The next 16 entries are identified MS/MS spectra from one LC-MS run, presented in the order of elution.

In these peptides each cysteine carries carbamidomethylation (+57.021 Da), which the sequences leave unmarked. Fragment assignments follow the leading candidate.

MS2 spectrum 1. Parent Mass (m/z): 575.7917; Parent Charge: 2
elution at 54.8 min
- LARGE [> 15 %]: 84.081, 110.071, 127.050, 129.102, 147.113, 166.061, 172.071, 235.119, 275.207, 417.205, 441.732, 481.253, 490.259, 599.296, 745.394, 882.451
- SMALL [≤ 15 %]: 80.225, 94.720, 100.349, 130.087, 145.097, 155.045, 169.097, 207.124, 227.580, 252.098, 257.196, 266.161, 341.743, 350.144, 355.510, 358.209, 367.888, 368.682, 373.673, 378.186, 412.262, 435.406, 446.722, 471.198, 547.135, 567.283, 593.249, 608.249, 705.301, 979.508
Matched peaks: 84.081 (K-NH3 immonium), 110.071 (H immonium), 129.102 (y1-H2O), 130.087 (y1-NH3), 147.113 (y1), 155.045 (b2-NH3), 172.071 (b2), 207.124 (int. PH-CO), 235.119 (int. PH), 252.098 (b3-NH3), 257.196 (y2-H2O), 266.161 (int. HK), 275.207 (y2), 350.144 (int. PHD), 412.262 (y3), 441.732 (y7²⁺), 471.198 (int. HDFA), 481.253 (y8-H2O²⁺), 490.259 (y8²⁺), 567.283 (parent-NH3²⁺), 745.394 (y6), 882.451 (y7), 979.508 (y8)
Call: GNPHDFAHKK - 0.99
Theoretical neutral mass: 1149.5679 Da
Share of listed intensity explained: 73%
Order not fixed by the main ion series: G1-N2, D5-A7

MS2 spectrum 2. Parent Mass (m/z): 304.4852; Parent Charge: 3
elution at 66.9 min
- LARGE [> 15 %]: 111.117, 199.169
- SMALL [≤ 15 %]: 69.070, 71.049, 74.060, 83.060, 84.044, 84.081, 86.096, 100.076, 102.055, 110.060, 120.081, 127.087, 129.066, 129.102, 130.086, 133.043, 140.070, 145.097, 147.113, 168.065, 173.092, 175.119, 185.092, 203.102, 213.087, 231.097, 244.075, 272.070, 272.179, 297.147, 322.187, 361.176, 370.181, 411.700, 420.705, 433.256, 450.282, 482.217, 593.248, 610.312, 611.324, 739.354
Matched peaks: 74.060 (y1²⁺), 84.044 (E-H2O immonium), 84.081 (K-NH3 immonium), 102.055 (E immonium), 120.081 (F immonium), 129.102 (y1-H2O), 130.086 (y1-NH3), 133.043 (C(cam) immonium), 145.097 (a2), 147.113 (y1), 173.092 (b2), 297.147 (y4-NH3²⁺), 361.176 (y5-H2O²⁺), 370.181 (y5²⁺), 411.700 (y6-H2O²⁺), 420.705 (y6²⁺), 433.256 (y3-NH3), 450.282 (y3), 593.248 (int. ECFR), 610.312 (y4), 739.354 (y5)
Call: ATECFRK - 0.99
Theoretical neutral mass: 910.4331 Da
Share of listed intensity explained: 29%
Order not fixed by the main ion series: F5-R6

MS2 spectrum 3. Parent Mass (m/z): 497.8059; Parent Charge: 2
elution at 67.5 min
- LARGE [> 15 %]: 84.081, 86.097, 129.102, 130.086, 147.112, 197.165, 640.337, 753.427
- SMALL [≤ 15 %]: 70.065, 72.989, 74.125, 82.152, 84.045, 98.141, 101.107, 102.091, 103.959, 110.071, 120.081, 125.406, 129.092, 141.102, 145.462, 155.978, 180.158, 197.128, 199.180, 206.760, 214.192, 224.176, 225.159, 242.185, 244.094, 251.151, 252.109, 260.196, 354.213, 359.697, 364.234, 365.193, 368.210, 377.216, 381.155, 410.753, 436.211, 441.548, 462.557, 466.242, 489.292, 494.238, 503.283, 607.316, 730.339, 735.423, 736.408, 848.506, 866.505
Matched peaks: 84.045 (E-H2O immonium), 84.081 (K-NH3 immonium), 86.097 (L/I immonium), 101.107 (a1), 110.071 (H immonium), 129.102 (y1-H2O), 130.086 (y1-NH3), 147.112 (y1), 214.192 (a2), 224.176 (b2-H2O), 225.159 (b2-NH3), 242.185 (b2), 260.196 (y2), 359.697 (b6-NH3²⁺), 364.234 (int. IIH), 365.193 (int. IHN), 368.210 (b6²⁺), 377.216 (y6²⁺), 489.292 (parent-NH3²⁺), 494.238 (int. IHNE), 503.283 (y4), 640.337 (y5), 735.423 (b6), 736.408 (y6-NH3), 753.427 (y6), 848.506 (b7), 866.505 (y7)
Call: KIIHNEIK - 0.99
Theoretical neutral mass: 993.5971 Da
Share of listed intensity explained: 76%
Order not fixed by the main ion series: N5-E6

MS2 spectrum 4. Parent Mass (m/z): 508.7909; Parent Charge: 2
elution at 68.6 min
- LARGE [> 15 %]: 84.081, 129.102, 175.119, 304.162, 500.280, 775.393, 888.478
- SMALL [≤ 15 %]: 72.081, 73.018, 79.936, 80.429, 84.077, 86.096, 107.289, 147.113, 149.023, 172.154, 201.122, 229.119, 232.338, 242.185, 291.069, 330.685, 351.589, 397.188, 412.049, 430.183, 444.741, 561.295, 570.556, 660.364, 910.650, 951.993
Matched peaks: 72.081 (V immonium), 84.081 (K-NH3 immonium), 86.096 (L/I immonium), 175.119 (y1), 201.122 (int. LD-CO), 229.119 (int. LD), 242.185 (b2), 304.162 (y2), 330.685 (y5²⁺), 444.741 (y7²⁺), 500.280 (parent-NH3²⁺), 561.295 (y4), 660.364 (y5), 775.393 (y6), 888.478 (y7)
Call: KLDVKEER - 0.99
Theoretical neutral mass: 1015.5662 Da
Share of listed intensity explained: 63%
Order not fixed by the main ion series: K5-E6

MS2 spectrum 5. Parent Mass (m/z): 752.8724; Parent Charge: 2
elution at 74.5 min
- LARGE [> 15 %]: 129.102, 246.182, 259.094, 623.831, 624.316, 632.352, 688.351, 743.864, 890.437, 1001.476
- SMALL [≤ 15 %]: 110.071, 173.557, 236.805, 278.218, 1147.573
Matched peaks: 129.102 (y1-H2O), 246.182 (y2), 259.094 (b2), 623.831 (y10²⁺), 632.352 (y5), 688.351 (y11²⁺), 743.864 (parent-H2O²⁺), 890.437 (y7), 1001.476 (b8), 1147.573 (y9)
Call: EEVKEEEKEEVK - 0.99
Theoretical neutral mass: 1503.7304 Da
Share of listed intensity explained: 84%
Taxon: Helicobacter pylori
Order not fixed by the main ion series: K4-E5, V11-K12

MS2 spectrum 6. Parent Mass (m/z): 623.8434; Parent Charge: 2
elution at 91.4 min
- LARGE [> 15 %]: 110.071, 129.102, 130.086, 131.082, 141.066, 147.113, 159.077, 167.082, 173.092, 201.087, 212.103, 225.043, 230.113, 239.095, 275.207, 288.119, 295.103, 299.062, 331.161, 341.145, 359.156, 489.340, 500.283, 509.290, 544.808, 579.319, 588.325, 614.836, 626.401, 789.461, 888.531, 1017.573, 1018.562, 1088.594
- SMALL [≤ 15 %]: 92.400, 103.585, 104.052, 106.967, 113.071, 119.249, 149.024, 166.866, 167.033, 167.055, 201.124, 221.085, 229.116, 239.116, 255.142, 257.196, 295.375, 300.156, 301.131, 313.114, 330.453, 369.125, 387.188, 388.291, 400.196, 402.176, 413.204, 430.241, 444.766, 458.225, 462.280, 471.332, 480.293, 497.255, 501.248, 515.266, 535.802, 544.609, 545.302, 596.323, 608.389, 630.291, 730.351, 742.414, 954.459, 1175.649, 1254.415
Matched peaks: 110.071 (H immonium), 129.102 (y1-H2O), 130.086 (y1-NH3), 131.082 (a2), 141.066 (b2-H2O), 147.113 (y1), 159.077 (b2), 173.092 (int. AE-CO), 201.087 (int. AE), 212.103 (b3-H2O), 230.113 (b3), 239.116 (int. HT), 257.196 (y2-H2O), 275.207 (y2), 288.119 (int. SAE), 300.156 (int. AEV), 301.131 (int. YH), 331.161 (a4), 341.145 (b4-H2O), 359.156 (b4), 387.188 (int. SAEV), 388.291 (y3), 400.196 (int. VYH), 402.176 (int. YHT), 444.766 (y7²⁺), 458.225 (b5), 471.332 (y4-H2O), 480.293 (int. HTLK), 489.340 (y4), 500.283 (y8-H2O²⁺), 501.248 (int. VYHT), 509.290 (y8²⁺), 535.802 (y9-H2O²⁺), 544.808 (y9²⁺), 579.319 (y10-H2O²⁺), 588.325 (y10²⁺), 608.389 (y5-H2O), 614.836 (parent-H2O²⁺), 626.401 (y5), 789.461 (y6), 888.531 (y7), 954.459 (b9-H2O), 1017.573 (y8), 1175.649 (y10)
Call: ASAEVYHTLKK - 0.99
Theoretical neutral mass: 1245.6717 Da
Share of listed intensity explained: 78%
Taxon: Helicobacter pylori
Order not fixed by the main ion series: none

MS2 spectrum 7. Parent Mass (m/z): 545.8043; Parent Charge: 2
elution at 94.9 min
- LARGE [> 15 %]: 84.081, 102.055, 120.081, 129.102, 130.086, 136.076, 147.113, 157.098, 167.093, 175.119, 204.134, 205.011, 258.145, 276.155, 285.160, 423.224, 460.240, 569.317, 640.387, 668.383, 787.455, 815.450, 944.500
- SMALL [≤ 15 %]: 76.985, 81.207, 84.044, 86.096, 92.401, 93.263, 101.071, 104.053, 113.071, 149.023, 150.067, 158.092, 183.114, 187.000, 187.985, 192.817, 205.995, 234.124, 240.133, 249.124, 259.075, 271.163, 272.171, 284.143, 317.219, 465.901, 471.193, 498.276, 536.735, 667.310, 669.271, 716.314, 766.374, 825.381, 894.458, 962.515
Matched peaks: 84.044 (E-H2O immonium), 84.081 (K-NH3 immonium), 101.071 (Q immonium), 102.055 (E immonium), 120.081 (F immonium), 129.102 (y1-H2O), 130.086 (y1-NH3), 147.113 (y1), 258.145 (y2-H2O), 276.155 (y2), 285.160 (b5²⁺), 423.224 (y3), 498.276 (b4), 569.317 (b5), 640.387 (a6), 668.383 (b6), 787.455 (a7), 815.450 (b7), 944.500 (b8)
Call: VRQNAVFEK - 0.98
Theoretical neutral mass: 1089.5931 Da
Share of listed intensity explained: 62%
Taxon: Helicobacter pylori
Order not fixed by the main ion series: V1-N4

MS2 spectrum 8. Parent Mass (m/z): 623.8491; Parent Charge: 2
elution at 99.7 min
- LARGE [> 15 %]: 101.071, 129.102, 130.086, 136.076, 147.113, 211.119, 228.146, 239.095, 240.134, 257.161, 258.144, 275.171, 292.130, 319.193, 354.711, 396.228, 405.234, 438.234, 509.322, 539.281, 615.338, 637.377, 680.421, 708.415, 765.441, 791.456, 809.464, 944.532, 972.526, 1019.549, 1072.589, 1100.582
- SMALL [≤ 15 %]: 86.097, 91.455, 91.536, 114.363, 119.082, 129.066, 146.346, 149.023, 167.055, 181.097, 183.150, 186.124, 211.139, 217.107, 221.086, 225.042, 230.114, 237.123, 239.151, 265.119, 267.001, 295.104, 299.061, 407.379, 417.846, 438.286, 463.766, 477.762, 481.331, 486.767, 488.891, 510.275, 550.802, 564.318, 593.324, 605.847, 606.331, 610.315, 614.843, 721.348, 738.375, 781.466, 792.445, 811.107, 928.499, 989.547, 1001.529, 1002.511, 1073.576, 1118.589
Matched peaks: 86.097 (L/I immonium), 101.071 (Q immonium), 129.102 (y1-H2O), 130.086 (y1-NH3), 136.076 (Y immonium), 147.113 (y1), 211.119 (b2-NH3), 228.146 (b2), 237.123 (int. TY-CO), 257.161 (y2-H2O), 258.144 (y2-NH3), 265.119 (int. TY), 275.171 (y2), 292.130 (int. YQ), 319.193 (b6²⁺), 354.711 (b7²⁺), 396.228 (b8-H2O²⁺), 405.234 (b8²⁺), 438.234 (y3), 438.286 (b4), 477.762 (b9-H2O²⁺), 486.767 (b9²⁺), 509.322 (b5), 510.275 (y9²⁺), 539.281 (y4), 550.802 (b10²⁺), 610.315 (y5), 614.843 (parent-H2O²⁺), 615.338 (parent-NH3²⁺), 637.377 (b6), 680.421 (a7), 708.415 (b7), 721.348 (y6-NH3), 738.375 (y6), 781.466 (a8), 791.456 (b8-H2O), 809.464 (b8), 944.532 (a9), 972.526 (b9), 1019.549 (y9), 1072.589 (a10), 1100.582 (b10)
Call: ARPLAQATYQK - 0.99
Theoretical neutral mass: 1245.6830 Da
Share of listed intensity explained: 84%
Taxon: Helicobacter pylori
Order not fixed by the main ion series: A1-R2, P3-L4

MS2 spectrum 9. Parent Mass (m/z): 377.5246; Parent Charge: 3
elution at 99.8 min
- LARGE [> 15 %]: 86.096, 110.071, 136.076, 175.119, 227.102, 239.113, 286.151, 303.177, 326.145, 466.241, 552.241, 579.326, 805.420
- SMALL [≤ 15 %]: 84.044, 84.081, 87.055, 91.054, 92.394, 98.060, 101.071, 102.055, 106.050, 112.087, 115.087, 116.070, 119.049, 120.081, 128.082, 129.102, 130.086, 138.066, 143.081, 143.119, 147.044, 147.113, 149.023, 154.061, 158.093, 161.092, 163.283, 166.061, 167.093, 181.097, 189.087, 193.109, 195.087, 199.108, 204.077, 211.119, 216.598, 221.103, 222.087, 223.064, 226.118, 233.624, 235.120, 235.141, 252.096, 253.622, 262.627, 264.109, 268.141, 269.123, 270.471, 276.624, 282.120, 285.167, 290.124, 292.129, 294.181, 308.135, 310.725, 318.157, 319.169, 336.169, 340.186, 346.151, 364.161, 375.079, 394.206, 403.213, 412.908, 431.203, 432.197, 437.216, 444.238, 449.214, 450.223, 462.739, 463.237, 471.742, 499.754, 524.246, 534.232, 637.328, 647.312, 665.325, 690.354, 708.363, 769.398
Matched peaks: 84.044 (E-H2O immonium), 86.096 (L/I immonium), 101.071 (Q immonium), 102.055 (E immonium), 110.071 (H immonium), 112.087 (R-NH3 immonium), 136.076 (Y immonium), 158.093 (y1-NH3), 161.092 (a2), 175.119 (y1), 189.087 (b2), 199.108 (int. PE-CO), 211.119 (int. TH-CO), 221.103 (int. TH-H2O), 227.102 (int. PE), 233.624 (y3²⁺), 235.120 (int. HP), 239.113 (int. TH), 276.624 (b5²⁺), 285.167 (y2-H2O), 286.151 (y2-NH3), 292.129 (int. YQ), 303.177 (y2), 308.135 (b3-H2O), 318.157 (int. THP-H2O), 326.145 (b3), 336.169 (int. THP), 340.186 (int. PEI), 346.151 (int. HPE-H2O), 364.161 (int. HPE), 394.206 (y6-H2O²⁺), 403.213 (y6²⁺), 449.214 (y3-NH3), 462.739 (y7-H2O²⁺), 463.237 (y7-H2O²⁺ iso1), 466.241 (y3), 471.742 (y7²⁺), 524.246 (a5), 534.232 (b5-H2O), 552.241 (b5), 579.326 (y4), 637.328 (a6), 647.312 (b6-H2O), 665.325 (b6), 690.354 (y5-H2O), 708.363 (y5), 805.420 (y6)
Call: STHPEIYQR - 0.99
Theoretical neutral mass: 1129.5516 Da
Share of listed intensity explained: 79%
Order not fixed by the main ion series: S1-T2

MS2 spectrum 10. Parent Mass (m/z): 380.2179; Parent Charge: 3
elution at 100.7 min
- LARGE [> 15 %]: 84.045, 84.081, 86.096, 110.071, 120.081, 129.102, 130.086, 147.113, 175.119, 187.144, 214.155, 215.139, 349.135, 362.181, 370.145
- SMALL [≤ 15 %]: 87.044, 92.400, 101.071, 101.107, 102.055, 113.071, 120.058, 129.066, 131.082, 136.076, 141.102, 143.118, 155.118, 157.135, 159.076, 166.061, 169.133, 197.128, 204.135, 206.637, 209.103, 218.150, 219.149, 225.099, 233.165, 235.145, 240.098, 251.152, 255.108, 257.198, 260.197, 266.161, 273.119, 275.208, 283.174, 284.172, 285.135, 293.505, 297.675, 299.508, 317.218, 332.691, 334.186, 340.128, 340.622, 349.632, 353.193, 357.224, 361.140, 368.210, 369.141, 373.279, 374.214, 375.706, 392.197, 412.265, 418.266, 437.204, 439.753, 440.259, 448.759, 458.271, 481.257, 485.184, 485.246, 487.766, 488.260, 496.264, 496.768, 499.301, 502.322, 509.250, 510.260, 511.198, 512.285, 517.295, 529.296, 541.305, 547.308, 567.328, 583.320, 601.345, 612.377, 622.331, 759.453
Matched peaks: 84.045 (E-H2O immonium), 84.081 (K-NH3 immonium), 86.096 (L/I immonium), 101.107 (K immonium), 102.055 (a1), 110.071 (H immonium), 120.081 (F immonium), 129.102 (y1-H2O), 130.086 (y1-NH3), 147.113 (y1), 206.637 (y3²⁺), 215.139 (a2), 225.099 (int. SH), 251.152 (int. LH), 257.198 (y2-H2O), 266.161 (int. HK), 275.208 (y2), 285.135 (int. HF), 299.508 (y7³⁺), 353.193 (int. SHK), 362.181 (b3-H2O), 374.214 (parent-H2O³⁺), 412.265 (y3), 439.753 (y7-H2O²⁺), 448.759 (y7²⁺), 487.766 (b8-H2O²⁺), 488.260 (b8-NH3²⁺), 496.768 (b8²⁺), 499.301 (y4), 509.250 (b4-H2O), 612.377 (y5), 622.331 (b5-H2O), 759.453 (y6)
Call: ELHFLSHKK - 0.99
Theoretical neutral mass: 1137.6295 Da
Share of listed intensity explained: 56%
Taxon: Helicobacter pylori
Order not fixed by the main ion series: E1-L2

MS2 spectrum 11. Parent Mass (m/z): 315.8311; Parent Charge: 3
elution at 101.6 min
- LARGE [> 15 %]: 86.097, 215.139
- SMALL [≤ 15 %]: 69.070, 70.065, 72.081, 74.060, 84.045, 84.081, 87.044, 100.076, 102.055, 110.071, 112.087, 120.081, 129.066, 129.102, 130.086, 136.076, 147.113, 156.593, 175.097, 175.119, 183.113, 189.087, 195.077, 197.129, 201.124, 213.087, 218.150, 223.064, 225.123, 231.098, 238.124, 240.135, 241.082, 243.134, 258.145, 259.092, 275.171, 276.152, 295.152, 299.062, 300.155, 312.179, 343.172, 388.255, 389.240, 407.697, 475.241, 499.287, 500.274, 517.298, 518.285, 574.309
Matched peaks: 72.081 (V immonium), 84.045 (E-H2O immonium), 86.097 (L/I immonium), 102.055 (E immonium), 110.071 (H immonium), 112.087 (R-NH3 immonium), 136.076 (Y immonium), 156.593 (y2²⁺), 175.119 (y1), 215.139 (a2), 225.123 (b2-H2O), 231.098 (int. EE-CO), 238.124 (y3²⁺), 241.082 (int. EE-H2O), 243.134 (b2), 259.092 (int. EE), 295.152 (y2-NH3), 312.179 (y2), 343.172 (y5-H2O²⁺), 407.697 (y6-H2O²⁺), 475.241 (y3), 574.309 (y4)
Call: IEEVYHR - 0.95
Theoretical neutral mass: 944.4716 Da
Share of listed intensity explained: 63%
Taxon: Helicobacter pylori
Order not fixed by the main ion series: I1-E2

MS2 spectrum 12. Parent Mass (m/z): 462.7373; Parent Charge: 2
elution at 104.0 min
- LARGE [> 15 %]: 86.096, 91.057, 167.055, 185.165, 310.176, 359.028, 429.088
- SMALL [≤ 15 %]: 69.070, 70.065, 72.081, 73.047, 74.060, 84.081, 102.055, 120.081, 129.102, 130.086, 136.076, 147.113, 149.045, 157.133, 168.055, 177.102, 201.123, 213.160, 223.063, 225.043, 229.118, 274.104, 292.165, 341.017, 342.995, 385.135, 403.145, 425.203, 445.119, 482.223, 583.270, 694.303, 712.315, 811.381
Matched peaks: 72.081 (V immonium), 74.060 (T immonium), 84.081 (K-NH3 immonium), 86.096 (L/I immonium), 102.055 (E immonium), 129.102 (y1-H2O), 130.086 (y1-NH3), 136.076 (Y immonium), 147.113 (y1), 185.165 (a2), 201.123 (int. VE-CO), 213.160 (b2), 229.118 (int. VE), 274.104 (int. TGD), 292.165 (y2-H2O), 310.176 (y2), 403.145 (int. ETGD), 425.203 (y3), 482.223 (y4), 583.270 (y5), 694.303 (y6-H2O), 712.315 (y6), 811.381 (y7)
Call: IVETGDYK - 0.99
Theoretical neutral mass: 923.4600 Da
Share of listed intensity explained: 46%
Taxon: Helicobacter pylori
Order not fixed by the main ion series: none

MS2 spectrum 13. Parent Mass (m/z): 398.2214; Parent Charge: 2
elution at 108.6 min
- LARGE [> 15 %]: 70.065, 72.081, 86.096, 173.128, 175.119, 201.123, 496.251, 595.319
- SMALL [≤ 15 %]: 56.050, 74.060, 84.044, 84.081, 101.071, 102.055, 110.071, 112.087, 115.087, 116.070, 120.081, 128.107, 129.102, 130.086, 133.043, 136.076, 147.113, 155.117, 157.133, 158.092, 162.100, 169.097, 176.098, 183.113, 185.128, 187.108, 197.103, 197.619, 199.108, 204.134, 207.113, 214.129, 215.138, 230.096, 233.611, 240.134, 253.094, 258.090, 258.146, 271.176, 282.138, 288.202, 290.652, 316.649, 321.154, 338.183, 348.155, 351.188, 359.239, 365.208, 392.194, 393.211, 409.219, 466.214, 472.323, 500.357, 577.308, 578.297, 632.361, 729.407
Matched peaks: 72.081 (V immonium), 74.060 (a1), 112.087 (R-NH3 immonium), 136.076 (Y immonium), 158.092 (y1-NH3), 169.097 (int. VS-H2O), 173.128 (a2), 175.119 (y1), 183.113 (b2-H2O), 187.108 (int. VS), 201.123 (b2), 240.134 (int. VSA-H2O), 258.146 (int. VSA), 321.154 (y2-NH3), 338.183 (y2), 392.194 (y3-NH3), 409.219 (y3), 496.251 (y4), 577.308 (y5-H2O), 578.297 (y5-NH3), 595.319 (y5)
Call: TVVSAYR - 0.99
Theoretical neutral mass: 794.4287 Da
Share of listed intensity explained: 55%
Order not fixed by the main ion series: T1-V2

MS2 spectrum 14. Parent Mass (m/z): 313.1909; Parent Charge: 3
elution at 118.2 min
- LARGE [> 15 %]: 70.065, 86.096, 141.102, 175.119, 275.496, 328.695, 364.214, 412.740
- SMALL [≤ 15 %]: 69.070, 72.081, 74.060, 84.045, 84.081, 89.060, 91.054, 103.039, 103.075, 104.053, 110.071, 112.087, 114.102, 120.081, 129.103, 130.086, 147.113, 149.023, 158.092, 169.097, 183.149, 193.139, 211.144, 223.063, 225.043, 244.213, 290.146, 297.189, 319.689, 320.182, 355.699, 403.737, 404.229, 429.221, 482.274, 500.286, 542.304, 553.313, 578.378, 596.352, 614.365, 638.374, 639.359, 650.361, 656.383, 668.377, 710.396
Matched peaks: 70.065 (P immonium), 86.096 (L/I immonium), 112.087 (R-NH3 immonium), 141.102 (int. PA-CO), 158.092 (y1-NH3), 169.097 (int. PA), 175.119 (y1), 183.149 (a2), 211.144 (b2), 275.496 (y7³⁺), 290.146 (y2), 319.689 (y5-H2O²⁺), 320.182 (y5-NH3²⁺), 328.695 (y5²⁺), 355.699 (y6-NH3²⁺), 364.214 (y6²⁺), 403.737 (y7-H2O²⁺), 404.229 (y7-NH3²⁺), 412.740 (y7²⁺), 429.221 (y3-NH3), 482.274 (int. PLRD), 542.304 (y4-NH3), 638.374 (y5-H2O), 639.359 (y5-NH3), 650.361 (int. PAPLRD), 656.383 (y5), 710.396 (y6-NH3)
Call: IPAPLRDR - 0.99
Theoretical neutral mass: 936.5505 Da
Share of listed intensity explained: 84%
Taxon: Helicobacter pylori
Order not fixed by the main ion series: P4-R6

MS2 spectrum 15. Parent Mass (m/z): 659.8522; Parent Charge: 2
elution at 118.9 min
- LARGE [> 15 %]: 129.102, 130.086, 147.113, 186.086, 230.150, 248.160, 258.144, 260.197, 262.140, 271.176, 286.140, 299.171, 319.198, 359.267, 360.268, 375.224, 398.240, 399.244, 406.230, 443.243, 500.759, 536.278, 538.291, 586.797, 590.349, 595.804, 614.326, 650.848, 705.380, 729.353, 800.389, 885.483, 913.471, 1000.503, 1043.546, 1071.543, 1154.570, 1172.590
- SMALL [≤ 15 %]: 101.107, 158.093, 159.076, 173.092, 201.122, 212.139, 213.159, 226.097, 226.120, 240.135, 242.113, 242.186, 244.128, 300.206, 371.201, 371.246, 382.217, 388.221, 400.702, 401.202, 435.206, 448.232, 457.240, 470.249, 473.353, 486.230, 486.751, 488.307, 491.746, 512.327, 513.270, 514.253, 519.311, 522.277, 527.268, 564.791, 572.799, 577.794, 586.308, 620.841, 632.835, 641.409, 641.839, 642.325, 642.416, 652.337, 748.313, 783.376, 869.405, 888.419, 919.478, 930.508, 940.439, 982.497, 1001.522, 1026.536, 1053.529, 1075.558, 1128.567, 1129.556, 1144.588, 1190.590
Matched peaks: 101.107 (a1), 129.102 (y1-H2O), 130.086 (y1-NH3), 147.113 (y1), 159.076 (int. SA), 173.092 (int. AT), 201.122 (int. LS), 226.120 (b2-H2O), 230.150 (y2-H2O), 244.128 (b2), 248.160 (y2), 319.198 (y3), 371.201 (int. DRV), 382.217 (b3-H2O), 388.221 (y4-H2O), 400.702 (b7²⁺), 406.230 (y4), 448.232 (b8-H2O²⁺), 457.240 (b8²⁺), 486.230 (int. DRVD), 491.746 (b9-H2O²⁺), 500.759 (b9²⁺), 519.311 (y5), 527.268 (b10-H2O²⁺), 536.278 (b10²⁺), 538.291 (y10²⁺), 577.794 (b11-H2O²⁺), 586.797 (b11²⁺), 590.349 (y6), 595.804 (y11²⁺), 614.326 (b5), 650.848 (parent-H2O²⁺), 705.380 (y7), 729.353 (b6), 783.376 (b7-NH3), 800.389 (b7), 885.483 (a8), 913.471 (b8), 919.478 (y9), 982.497 (b9-H2O), 1000.503 (b9), 1043.546 (a10), 1053.529 (b10-H2O), 1071.543 (b10), 1075.558 (y10), 1154.570 (b11-H2O), 1172.590 (b11), 1190.590 (y11)
Call: KDRVDDALSATK - 0.99
Theoretical neutral mass: 1317.6888 Da
Share of listed intensity explained: 63%
Taxon: Helicobacter pylori
Order not fixed by the main ion series: V4-D5

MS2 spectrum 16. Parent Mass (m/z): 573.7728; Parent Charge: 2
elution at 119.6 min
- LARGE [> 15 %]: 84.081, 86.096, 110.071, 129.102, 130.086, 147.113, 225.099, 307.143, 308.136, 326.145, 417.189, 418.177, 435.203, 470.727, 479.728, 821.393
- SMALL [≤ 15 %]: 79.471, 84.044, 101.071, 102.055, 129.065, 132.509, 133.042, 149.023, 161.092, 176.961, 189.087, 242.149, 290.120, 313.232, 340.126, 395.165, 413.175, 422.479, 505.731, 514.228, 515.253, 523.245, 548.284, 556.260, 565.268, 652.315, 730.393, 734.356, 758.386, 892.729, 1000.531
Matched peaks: 84.044 (Q-NH3 immonium), 84.081 (K-NH3 immonium), 86.096 (L/I immonium), 101.071 (Q immonium), 110.071 (H immonium), 129.102 (y1-H2O), 130.086 (y1-NH3), 133.042 (C(cam) immonium), 147.113 (y1), 161.092 (a2), 189.087 (b2), 225.099 (int. SH), 242.149 (int. IQ), 290.120 (y2-NH3), 307.143 (y2), 308.136 (b3-H2O), 326.145 (b3), 395.165 (b4-H2O), 413.175 (b4), 417.189 (y3-H2O), 418.177 (y3-NH3), 435.203 (y3), 470.727 (y7-H2O²⁺), 479.728 (y7²⁺), 523.245 (y8²⁺), 548.284 (y4), 734.356 (y5), 821.393 (y6)
Call: TSHSWIQCK - 0.99
Theoretical neutral mass: 1145.5288 Da
Share of listed intensity explained: 85%
Order not fixed by the main ion series: none

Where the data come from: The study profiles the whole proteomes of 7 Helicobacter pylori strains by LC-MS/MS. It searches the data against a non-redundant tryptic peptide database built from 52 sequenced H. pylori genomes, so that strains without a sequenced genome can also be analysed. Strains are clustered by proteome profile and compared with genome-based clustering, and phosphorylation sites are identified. Recorded for this sample: organism: Helicobacter pylori. Proteolytic enzyme: trypsin.